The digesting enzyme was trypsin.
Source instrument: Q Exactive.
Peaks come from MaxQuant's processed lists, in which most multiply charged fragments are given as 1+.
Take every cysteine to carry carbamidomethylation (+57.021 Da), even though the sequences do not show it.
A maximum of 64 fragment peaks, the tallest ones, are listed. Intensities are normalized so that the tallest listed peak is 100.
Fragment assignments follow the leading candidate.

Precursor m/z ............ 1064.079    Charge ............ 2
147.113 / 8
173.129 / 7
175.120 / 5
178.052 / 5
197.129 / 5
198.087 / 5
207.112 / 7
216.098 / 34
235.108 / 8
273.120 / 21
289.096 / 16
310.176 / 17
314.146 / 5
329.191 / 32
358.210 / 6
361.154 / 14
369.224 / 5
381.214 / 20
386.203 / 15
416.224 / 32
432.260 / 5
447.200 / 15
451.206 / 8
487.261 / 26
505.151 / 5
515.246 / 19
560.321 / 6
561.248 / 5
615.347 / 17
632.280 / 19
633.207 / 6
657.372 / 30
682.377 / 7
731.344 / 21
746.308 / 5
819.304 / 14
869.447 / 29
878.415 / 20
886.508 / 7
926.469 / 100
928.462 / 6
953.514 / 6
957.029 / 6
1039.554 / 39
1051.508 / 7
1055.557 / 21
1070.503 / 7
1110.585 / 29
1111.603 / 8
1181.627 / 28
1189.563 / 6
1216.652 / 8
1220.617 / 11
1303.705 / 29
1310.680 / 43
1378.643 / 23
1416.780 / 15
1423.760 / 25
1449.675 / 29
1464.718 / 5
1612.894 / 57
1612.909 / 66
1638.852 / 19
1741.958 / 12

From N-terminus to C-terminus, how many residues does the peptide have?
Number of residues: 20.

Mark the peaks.
| m/z | ion |
|---|---|
| 147.113 | y1 |
| 310.176 | y2 |
| 381.214 | y3 |
| 682.377 | y6 |
| 1303.705 | y12 |
| 1416.780 | y13 |
| 1612.909 | y15 |
| 1741.958 | y16 |
| 216.098 | b2 |
| 273.120 | b3 |
| 386.203 | b4 |
| 515.246 | b5 |
| 198.087 | b2-18 |
| 358.210 | a4 |
| 1055.557 | parent-17^2 |

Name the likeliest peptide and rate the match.
NTGIEPVLSHNGLLTTVAYK (0.99)